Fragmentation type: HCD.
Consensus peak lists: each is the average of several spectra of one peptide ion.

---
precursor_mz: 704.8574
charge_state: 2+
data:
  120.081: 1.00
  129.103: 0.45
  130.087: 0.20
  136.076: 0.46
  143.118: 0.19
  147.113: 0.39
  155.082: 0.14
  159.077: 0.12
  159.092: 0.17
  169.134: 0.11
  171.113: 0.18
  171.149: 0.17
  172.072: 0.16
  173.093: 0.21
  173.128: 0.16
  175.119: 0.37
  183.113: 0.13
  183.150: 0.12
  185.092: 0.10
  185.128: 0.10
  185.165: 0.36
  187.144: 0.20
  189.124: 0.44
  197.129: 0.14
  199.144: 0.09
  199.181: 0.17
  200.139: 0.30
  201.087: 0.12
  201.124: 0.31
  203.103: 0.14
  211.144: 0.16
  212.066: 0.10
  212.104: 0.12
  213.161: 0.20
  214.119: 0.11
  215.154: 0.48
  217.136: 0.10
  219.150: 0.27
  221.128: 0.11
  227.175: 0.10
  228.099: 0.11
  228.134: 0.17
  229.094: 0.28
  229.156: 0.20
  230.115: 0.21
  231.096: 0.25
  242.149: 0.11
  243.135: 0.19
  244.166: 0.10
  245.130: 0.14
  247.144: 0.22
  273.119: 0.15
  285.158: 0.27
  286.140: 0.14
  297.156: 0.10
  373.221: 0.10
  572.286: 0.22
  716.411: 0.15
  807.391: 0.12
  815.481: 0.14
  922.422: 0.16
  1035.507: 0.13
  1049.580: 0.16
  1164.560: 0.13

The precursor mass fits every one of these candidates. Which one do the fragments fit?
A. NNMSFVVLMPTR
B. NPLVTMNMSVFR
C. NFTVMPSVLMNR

A, i.e. NNMSFVVLMPTR.

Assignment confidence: 99%
Matched peaks: 120.08 (imm. F) | 175.12 (y(1)) | 212.07 (b(2)-NH3) | 229.09 (b(2)) | 373.22 (y(3)) | 716.41 (y(6)) | 815.48 (y(7)) | 1049.58 (y(9))